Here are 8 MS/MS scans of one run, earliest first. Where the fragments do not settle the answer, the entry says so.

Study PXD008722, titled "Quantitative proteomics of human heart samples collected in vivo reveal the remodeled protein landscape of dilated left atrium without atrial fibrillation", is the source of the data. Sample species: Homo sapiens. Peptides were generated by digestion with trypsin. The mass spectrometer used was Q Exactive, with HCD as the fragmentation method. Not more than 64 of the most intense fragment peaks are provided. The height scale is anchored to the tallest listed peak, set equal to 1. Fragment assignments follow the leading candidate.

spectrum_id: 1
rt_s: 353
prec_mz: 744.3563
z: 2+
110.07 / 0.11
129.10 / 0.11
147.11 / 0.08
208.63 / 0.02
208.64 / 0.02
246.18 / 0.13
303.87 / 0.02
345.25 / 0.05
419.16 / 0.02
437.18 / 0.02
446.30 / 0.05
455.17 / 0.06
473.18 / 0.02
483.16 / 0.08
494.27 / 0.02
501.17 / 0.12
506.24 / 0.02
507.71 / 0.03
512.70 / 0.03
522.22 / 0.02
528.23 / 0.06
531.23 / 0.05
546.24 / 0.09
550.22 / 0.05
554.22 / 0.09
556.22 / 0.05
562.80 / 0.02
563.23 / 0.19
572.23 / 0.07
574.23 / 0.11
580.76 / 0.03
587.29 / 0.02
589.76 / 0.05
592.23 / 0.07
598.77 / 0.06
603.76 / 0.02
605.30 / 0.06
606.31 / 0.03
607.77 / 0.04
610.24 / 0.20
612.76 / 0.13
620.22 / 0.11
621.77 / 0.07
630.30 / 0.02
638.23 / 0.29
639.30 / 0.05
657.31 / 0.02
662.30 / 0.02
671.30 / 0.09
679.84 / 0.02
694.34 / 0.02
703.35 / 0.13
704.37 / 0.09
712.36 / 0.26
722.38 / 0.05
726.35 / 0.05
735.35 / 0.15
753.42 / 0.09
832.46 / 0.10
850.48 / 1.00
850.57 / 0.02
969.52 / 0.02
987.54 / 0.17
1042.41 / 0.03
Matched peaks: 850.48 y8, 638.23 b5, 712.36 p-64^2+, 610.24 a5, 563.23 b10-18^2+, 987.54 y9, 735.35 p-18^2+, 246.18 y2, 612.76 b11-18^2+, 501.17 b4, 620.22 b5-18, 574.23 b5-64, 129.10 y1-18, 110.07 imm H, 832.46 y8-18, 753.42 y7, 671.30 b12^2+, 483.16 b4-18, 147.11 y1, 621.77 b11^2+, 572.23 b10^2+, 605.30 internal PP(ox)GHTV, 345.25 y3, 446.30 y4, 606.31 y11^2+, 1042.41 b9, 512.70 b9-18^2+, 473.18 a4, 969.52 y9-18, 662.30 b12-18^2+, 679.84 y12^2+, 494.27 y9^2+, 562.80 y10^2+, 437.18 b4-64, 506.24 internal PP(ox)GHT
Possible peptides:
- EM(ox)SHHPP(ox)GHTVVK: 70%

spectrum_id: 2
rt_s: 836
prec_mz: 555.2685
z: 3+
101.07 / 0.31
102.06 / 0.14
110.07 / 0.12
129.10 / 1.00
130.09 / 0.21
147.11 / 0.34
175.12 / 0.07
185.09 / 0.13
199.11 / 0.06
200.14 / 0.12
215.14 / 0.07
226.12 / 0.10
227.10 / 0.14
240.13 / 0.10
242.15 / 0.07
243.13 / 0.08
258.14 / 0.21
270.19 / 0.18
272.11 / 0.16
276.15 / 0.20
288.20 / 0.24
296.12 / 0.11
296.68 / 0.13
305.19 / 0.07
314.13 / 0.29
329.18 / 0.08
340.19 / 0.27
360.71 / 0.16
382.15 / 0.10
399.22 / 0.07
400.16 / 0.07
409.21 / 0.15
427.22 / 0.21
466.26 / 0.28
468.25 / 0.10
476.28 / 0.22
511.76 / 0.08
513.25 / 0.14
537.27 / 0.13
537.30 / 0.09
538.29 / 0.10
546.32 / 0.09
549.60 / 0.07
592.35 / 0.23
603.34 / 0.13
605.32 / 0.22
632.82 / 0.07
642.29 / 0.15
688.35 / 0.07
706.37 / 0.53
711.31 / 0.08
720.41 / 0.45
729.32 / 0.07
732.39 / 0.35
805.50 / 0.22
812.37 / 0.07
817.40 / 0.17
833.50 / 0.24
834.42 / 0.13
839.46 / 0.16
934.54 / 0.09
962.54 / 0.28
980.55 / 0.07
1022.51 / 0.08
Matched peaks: 129.10 y1-18, 706.37 y6, 147.11 y1, 101.07 imm Q, 476.28 y4, 605.32 y5, 130.09 y1-17, 817.40 y7-17, 272.11 b2-17, 642.29 b5, 409.21 y7-17^2+, 513.25 b4, 102.06 imm E, 834.42 y7, 382.15 b3-18, 468.25 y8^2+, 711.31 b6-18, 511.76 y9^2+, 1022.51 y9, 400.16 b3, 632.82 y11^2+, 729.32 b6, 549.60 p-17^3+
Possible peptides:
- C(cam)KQ(-nh3)LESTQTESNKK: 75%

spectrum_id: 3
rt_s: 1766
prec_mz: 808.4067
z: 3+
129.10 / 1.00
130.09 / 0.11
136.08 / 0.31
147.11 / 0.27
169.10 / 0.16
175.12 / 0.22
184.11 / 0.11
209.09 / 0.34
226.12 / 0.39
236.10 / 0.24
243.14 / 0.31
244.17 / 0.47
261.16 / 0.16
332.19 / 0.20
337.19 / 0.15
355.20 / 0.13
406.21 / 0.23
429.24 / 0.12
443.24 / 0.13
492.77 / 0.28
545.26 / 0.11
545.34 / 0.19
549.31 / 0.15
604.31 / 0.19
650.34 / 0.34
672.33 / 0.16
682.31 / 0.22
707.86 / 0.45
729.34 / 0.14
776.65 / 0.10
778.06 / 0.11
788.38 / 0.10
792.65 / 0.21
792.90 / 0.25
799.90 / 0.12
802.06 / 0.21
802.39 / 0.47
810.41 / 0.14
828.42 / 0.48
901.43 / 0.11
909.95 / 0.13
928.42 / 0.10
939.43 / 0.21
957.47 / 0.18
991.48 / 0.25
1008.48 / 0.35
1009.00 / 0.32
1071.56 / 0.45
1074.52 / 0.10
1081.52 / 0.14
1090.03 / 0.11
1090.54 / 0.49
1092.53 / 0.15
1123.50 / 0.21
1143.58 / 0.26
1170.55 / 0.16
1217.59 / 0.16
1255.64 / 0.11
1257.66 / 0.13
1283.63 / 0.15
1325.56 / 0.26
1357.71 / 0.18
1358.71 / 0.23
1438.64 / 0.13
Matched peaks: 129.10 y1-18, 1090.54 y20^2+ M+1, 802.39 p-17^3+ M+1, 244.17 y2, 226.12 b2-17, 136.08 imm Y, 243.14 b2, 147.11 y1, 1143.58 y10, 406.21 b3, 1358.71 y12 M+1, 682.31 y6, 802.06 p-17^3+, 1357.71 y12, 957.47 y8, 1081.52 y20-17^2+, 810.41 y7, 355.20 y3-18, 545.26 y5, 1090.03 y20^2+, 130.09 y1-17
Possible peptides:
- NKYGSETGQVTISVFKHGDEPK at M+2: 85%
Protein: Myomesin-3 (MYOM3, Q5VTT5); Order not shown by the fragments: N1-K2, G4-V10, T11-I12, S13-V14, G18-E20

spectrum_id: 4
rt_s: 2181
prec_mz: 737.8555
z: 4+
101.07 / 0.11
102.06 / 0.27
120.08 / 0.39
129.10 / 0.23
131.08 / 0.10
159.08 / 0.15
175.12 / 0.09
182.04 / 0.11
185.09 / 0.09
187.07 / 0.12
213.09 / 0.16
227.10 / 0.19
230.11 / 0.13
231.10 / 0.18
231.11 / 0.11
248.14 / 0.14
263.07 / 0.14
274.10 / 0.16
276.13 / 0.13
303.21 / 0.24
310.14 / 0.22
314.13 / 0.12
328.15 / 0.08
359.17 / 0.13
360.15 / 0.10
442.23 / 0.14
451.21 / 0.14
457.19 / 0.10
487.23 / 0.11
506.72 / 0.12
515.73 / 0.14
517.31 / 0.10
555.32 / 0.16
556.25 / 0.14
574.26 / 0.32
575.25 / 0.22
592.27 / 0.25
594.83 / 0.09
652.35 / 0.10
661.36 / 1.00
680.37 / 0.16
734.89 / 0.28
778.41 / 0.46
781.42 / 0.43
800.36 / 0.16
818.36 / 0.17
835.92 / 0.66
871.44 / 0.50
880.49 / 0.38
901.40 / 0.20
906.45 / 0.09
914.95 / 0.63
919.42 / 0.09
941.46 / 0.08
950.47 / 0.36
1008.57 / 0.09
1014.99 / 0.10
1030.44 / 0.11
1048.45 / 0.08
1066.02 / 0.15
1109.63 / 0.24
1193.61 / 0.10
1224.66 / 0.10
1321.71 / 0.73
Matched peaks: 661.36 y11^2+, 1321.71 y11, 835.92 y14^2+, 914.95 y16^2+, 871.44 y15^2+, 778.41 y13^2+, 781.42 y6, 120.08 imm F, 880.49 y7, 950.47 y17^2+, 574.26 b5-18, 734.89 y12^2+, 102.06 imm E, 592.27 b5, 303.21 y2, 1109.63 y9, 129.10 y1-18, 575.25 b5-17, 310.14 internal PET-18, 901.40 b8-18, 227.10 internal PE, 231.10 internal ET, 818.36 b7, 680.37 y5, 213.09 internal PD, 555.32 y9^2+, 800.36 b7-18, 274.10 internal SAD, 159.08 internal AS, 248.14 a2, 442.23 internal PDTK, 276.13 b2, 230.11 internal TQ, 359.17 b3-18, 314.13 internal SPE, 187.07 internal AD, 101.07 a1, 487.23 b4-18, 1030.44 b9-18, 1224.66 y10, 1014.99 y18^2+, 131.08 internal AS-28, 360.15 b3-17, 652.35 y11-18^2+, 457.19 internal PETE, 517.31 y4, 919.42 b8, 1008.57 y8, 185.09 internal SP, 328.15 internal PET, 941.46 y17-18^2+, 1048.45 b9
Possible peptides:
- QFTQSPETEASADSFPDTKVTYVDRK at M+1: 99%
Protein: Synemin (SYNM, O15061); Order not shown by the fragments: Q1-F2, T3-S5, P6-E7, V23-D24, R25-K26

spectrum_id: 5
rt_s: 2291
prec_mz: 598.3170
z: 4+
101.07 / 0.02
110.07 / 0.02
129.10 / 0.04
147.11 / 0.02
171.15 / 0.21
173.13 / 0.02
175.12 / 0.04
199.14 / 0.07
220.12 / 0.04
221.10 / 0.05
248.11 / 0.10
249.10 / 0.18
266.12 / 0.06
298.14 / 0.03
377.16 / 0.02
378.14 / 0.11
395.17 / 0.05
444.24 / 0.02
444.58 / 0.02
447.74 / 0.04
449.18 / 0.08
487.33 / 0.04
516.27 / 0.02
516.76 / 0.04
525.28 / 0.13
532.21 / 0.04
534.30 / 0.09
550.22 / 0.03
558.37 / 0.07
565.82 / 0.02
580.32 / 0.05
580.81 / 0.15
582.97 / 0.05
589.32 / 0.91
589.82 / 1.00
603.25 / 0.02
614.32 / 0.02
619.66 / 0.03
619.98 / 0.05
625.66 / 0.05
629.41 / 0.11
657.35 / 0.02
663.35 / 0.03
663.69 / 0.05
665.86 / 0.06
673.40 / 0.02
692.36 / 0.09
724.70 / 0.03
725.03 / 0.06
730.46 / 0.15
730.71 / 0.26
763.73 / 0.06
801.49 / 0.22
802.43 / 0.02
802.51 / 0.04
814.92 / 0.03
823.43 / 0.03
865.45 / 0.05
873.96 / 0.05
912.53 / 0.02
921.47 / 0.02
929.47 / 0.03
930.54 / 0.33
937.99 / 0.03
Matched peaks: 730.71 y19^3+, 171.15 a2, 692.36 y18^3+, 199.14 b2, 665.86 y11^2+, 763.73 y20^3+, 873.96 y15^2+, 625.66 y16^3+, 663.69 y17^3+ M+1, 865.45 y15-17^2+, 582.97 y15^3+, 175.12 y1, 663.35 y17^3+, 937.99 y16^2+, 929.47 y16-17^2+, 823.43 y14^2+, 814.92 y14-17^2+, 444.58 y11^3+ M+1, 444.24 y11^3+, 565.82 y9^2+, 101.07 imm Q, 657.35 y11-17^2+
Possible peptides:
- VVDSLQTSLDAETRSRNEVLR at M+2: 99%
Protein: Myosin-6 (MYH6, P13533); Order not shown by the fragments: S8-D10, A11-E12, T13-L20

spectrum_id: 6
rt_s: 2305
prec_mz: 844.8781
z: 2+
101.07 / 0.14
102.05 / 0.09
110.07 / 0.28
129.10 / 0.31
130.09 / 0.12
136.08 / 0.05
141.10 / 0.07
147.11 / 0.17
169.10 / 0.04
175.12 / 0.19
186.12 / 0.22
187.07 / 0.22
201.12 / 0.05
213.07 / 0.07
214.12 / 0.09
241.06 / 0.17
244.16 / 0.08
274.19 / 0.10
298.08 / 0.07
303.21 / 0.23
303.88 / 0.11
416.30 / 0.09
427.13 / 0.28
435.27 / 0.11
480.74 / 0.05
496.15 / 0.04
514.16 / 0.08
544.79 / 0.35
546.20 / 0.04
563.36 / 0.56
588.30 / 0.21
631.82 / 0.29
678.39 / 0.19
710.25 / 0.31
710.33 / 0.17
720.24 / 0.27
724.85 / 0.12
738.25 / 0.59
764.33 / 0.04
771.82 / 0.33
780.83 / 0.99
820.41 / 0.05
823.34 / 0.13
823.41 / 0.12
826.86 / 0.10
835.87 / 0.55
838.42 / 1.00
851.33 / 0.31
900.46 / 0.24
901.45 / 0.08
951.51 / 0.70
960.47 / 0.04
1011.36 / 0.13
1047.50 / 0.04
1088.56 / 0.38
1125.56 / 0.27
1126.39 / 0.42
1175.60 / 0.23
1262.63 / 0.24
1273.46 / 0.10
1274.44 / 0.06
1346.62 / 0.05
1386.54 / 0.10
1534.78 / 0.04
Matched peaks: 838.42 y6, 951.51 y7, 738.25 b7, 563.36 y4, 835.87 p-18^2+, 1126.39 b10, 1088.56 y8, 544.79 y8^2+, 771.82 b13^2+, 129.10 y1-18, 851.33 b8, 710.25 a7, 631.82 y10^2+, 110.07 imm H, 427.13 b4, 720.24 b7-18, 1262.63 y10, 1175.60 y9, 303.21 y2, 187.07 internal GE, 588.30 y9^2+, 678.39 y5, 241.06 b2, 147.11 y1, 1011.36 b9, 823.34 a8, 130.09 y1-17, 724.85 y12^2+, 1273.46 b11, 1386.54 b12, 416.30 y3, 102.05 imm E, 514.16 b5, 298.08 b3, 213.07 a2, 820.41 y6-18, 496.15 b5-18
Possible peptides:
- C(pyrocam)PGESSHIC(cam)DFIRK: 75%

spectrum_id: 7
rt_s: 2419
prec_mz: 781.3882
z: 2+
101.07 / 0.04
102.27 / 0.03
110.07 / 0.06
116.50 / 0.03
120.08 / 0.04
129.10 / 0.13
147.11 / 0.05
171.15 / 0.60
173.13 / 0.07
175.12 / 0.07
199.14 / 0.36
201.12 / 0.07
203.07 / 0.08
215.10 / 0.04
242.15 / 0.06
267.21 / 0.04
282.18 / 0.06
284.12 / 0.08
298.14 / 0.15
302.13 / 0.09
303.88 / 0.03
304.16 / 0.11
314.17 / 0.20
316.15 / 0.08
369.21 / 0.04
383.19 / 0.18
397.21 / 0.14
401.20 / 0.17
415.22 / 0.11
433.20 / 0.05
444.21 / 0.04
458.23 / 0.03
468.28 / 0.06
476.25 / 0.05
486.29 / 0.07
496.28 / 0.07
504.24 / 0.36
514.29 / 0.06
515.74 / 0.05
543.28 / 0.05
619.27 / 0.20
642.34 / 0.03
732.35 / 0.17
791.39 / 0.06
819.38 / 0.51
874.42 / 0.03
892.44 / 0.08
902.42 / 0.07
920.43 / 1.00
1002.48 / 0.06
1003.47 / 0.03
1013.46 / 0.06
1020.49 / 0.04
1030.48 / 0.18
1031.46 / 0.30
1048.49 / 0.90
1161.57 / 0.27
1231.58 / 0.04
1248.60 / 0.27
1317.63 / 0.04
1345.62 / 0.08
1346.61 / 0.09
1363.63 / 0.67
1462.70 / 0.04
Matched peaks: 920.43 y8, 1048.49 y9, 1363.63 y12, 171.15 a2, 819.38 y7, 504.24 y4, 199.14 b2, 1031.46 y9-17, 1248.60 y11, 1161.57 y10, 619.27 y5, 314.17 b3, 383.19 b4-18, 1030.48 y9-18, 401.20 b4, 732.35 y6, 298.14 internal DSL-18, 304.16 y2, 415.22 internal VDSL, 302.13 internal VDS, 1346.61 y12-17, 1345.62 y12-18, 316.15 internal DSL, 284.12 internal VDS-18, 203.07 internal DS, 175.12 y1, 496.28 b5-18, 173.13 internal SL-28, 201.12 internal SL, 902.42 y8-18, 486.29 a5, 514.29 b5, 242.15 internal LQ, 515.74 y9-18^2+, 433.20 y3, 101.07 imm Q, 444.21 internal DSLQ, 215.10 internal VD, 1231.58 y11-17, 1462.70 y13, 642.34 b6
Possible peptides:
- VVDSLQTSLDAET(fo)R: 90%
Order not shown by the fragments: none

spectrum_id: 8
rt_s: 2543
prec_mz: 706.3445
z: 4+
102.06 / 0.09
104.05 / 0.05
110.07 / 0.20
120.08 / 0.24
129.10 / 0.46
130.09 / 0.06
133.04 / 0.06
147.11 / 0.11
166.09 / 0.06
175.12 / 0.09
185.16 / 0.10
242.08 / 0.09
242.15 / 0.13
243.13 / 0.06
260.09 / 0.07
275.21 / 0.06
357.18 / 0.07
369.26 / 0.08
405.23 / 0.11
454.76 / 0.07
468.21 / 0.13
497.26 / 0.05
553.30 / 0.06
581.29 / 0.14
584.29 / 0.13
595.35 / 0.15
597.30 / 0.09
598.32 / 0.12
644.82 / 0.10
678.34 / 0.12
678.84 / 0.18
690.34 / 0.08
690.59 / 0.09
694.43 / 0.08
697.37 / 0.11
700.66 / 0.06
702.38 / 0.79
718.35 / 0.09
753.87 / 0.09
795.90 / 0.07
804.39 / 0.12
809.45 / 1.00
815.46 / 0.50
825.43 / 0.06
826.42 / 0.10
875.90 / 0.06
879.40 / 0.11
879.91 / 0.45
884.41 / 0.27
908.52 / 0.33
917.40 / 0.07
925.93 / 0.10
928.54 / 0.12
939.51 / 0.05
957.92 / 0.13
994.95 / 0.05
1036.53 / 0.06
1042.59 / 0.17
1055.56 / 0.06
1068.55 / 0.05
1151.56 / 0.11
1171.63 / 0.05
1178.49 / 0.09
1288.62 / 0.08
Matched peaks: 809.45 b7, 129.10 y1-18, 908.52 b8, 884.41 y14^2+, 120.08 imm F, 110.07 imm H, 595.35 b5, 957.92 y15^2+, 804.39 y13^2+, 405.23 b7^2+, 1151.56 y9, 147.11 y1, 644.82 y10^2+, 925.93 y15-64^2+, 185.16 a2, 753.87 y12^2+, 690.59 p-64^4+ M+1, 102.06 imm E, 718.35 y11^2+, 694.43 b6, 690.34 p-64^4+, 1288.62 y10, 369.26 b3, 454.76 b8^2+, 275.21 y2, 1036.53 y8, 133.04 imm C(cam), 875.90 y14-17^2+, 1055.56 b9, 130.09 y1-17, 104.05 imm M
Possible peptides:
- LVRPEVDVM(ox)C(cam)TAFHDNEET(fo)FLKK: 80%